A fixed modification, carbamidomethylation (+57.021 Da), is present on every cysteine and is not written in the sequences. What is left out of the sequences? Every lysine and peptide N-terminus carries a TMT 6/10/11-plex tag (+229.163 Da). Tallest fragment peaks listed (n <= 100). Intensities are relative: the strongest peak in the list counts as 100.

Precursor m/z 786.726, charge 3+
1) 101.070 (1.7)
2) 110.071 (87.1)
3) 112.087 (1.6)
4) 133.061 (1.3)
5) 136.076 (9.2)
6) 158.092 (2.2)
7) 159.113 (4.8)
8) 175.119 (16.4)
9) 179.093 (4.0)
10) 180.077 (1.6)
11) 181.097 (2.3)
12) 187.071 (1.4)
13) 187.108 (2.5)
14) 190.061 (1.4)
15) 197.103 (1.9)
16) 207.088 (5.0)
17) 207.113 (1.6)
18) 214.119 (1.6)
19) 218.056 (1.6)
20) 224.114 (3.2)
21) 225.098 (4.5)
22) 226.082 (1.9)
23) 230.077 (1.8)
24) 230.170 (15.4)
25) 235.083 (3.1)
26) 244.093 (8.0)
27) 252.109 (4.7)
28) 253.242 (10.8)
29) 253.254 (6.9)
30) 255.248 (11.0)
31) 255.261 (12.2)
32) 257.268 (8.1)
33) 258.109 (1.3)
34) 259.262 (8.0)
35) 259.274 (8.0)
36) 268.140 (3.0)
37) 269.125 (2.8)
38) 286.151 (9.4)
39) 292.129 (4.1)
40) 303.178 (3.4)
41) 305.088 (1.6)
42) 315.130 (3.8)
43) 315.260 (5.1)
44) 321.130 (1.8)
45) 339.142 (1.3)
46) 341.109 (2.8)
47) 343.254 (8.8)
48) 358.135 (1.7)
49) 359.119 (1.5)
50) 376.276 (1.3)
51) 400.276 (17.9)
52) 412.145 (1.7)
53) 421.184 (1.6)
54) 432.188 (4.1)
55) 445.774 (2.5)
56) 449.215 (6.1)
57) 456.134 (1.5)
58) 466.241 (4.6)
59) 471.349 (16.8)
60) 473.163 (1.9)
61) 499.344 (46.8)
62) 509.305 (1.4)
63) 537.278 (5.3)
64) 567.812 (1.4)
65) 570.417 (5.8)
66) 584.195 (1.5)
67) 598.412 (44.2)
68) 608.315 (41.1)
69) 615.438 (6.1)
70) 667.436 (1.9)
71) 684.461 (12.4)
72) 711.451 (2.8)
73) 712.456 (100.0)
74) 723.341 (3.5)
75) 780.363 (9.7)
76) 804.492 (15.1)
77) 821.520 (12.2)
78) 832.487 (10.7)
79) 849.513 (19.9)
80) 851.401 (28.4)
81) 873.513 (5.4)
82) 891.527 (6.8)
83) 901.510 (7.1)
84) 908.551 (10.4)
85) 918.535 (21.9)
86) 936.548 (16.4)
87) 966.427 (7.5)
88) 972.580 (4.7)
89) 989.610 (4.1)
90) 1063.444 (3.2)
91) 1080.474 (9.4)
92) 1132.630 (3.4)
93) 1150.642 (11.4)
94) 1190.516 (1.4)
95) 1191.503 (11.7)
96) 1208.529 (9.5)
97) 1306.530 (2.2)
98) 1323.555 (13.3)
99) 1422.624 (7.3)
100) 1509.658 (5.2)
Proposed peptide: LGVVNHSVDQNDAGDAAYQR
ID confidence: high
Formula: C96[13C]4H157N30[15N]O35; Explained intensity: 82%; Cleavages seen: 19 of 19; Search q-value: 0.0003; Order not fixed by the main ion series: none
Peak labels: 712.456: b5, 110.071: imm. H, 499.344: b3, 598.412: b4, 608.315: y5, 851.401: y8, 918.535: b7-H2O, 849.513: b6, 400.276: b2, 471.349: a3, 175.119: y1, 936.548: b7, 230.170: whole tag, 1323.555: y12, 684.461: a5, 821.520: a6, 1191.503: y11-NH3, 1150.642: b9, 832.487: b6-NH3, 908.551: a7, 780.363: y7, 1208.529: y11, 1080.474: y10, 286.151: y2-NH3, 136.076: imm. Y, 343.254: b1, 244.093: int. DQ, 966.427: y9, 1422.624: y13, 449.215: y3-NH3, 570.417: a4, 537.278: y4, 1509.658: y14, 315.260: a1, 207.088: int. HS-H2O, 159.113: int. SV-CO, 252.109: int. NH, 466.241: y3, 225.098: int. HS, 292.129: int. YQ, 315.130: int. AGDA, 723.341: y6, 1132.630: b9-H2O, 303.178: y2, 1063.444: y10-NH3, 224.114: int. NH-CO, 187.108: int. SV, 158.092: y1-NH3, 1306.530: y12-NH3, 197.103: int. HS-CO, 473.163: int. DQND, 321.130: int. NHS-H2O, 230.077: int. ND, 101.070: imm. Q, 358.135: int. DQN, 112.087: imm. R-NH3, 214.119: int. VN, 359.119: int. DAGD, 187.071: int. DA, 509.305: b8-H2O²⁺, 1190.516: y11-H2O, 339.142: int. NHS, 258.109: int. DAA

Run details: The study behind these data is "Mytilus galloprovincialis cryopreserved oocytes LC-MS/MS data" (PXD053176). The specimen is from Mytilus galloprovincialis. Sample conditions: material: oocytes; multiplexed conditions: seawater control, DMSO 1.5 M, ethylene glycol 1.5 M, each cryoprotectant with flash freezing or monitored slow freezing; fraction: 3. Proteolytic enzyme: trypsin. Spectra were acquired on LTQ Orbitrap Elite.